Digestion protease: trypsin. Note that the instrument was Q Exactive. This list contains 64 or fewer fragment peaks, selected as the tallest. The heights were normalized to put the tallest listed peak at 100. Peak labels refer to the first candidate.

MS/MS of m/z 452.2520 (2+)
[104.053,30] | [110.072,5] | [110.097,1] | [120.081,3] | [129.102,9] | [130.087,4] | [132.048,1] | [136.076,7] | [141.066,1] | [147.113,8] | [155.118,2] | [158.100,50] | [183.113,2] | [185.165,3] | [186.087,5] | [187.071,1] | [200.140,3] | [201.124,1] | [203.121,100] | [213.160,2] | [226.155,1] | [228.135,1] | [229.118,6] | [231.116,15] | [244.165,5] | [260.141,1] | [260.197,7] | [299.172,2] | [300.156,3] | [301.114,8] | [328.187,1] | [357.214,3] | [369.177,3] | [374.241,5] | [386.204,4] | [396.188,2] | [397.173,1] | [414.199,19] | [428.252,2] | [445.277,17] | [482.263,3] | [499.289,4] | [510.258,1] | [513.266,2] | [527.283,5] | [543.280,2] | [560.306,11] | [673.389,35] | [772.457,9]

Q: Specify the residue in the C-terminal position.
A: The residue is lysine (K).

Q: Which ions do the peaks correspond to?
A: [(147.11, "y1"), (260.20, "y2"), (374.24, "y3"), (445.28, "y4"), (560.31, "y5"), (673.39, "y6"), (772.46, "y7"), (231.12, "b2"), (129.10, "y1-H2O"), (130.09, "y1-NH3"), (357.21, "y3-NH3"), (428.25, "y4-NH3"), (543.28, "y5-NH3"), (203.12, "a2"), (185.17, "int VL-CO"), (186.09, "int AN"), (187.07, "int DA"), (200.14, "int NI-CO"), (201.12, "int LD-CO"), (213.16, "int VL"), (228.14, "int NI"), (229.12, "int LD"), (299.17, "int ANI"), (300.16, "int LDA"), (301.11, "int DAN"), (328.19, "int VLD"), (414.20, "int LDAN"), (104.05, "immonium M")]

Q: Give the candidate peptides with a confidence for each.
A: {"MVLDANIK": 0.99}

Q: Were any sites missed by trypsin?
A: The peptide contains none.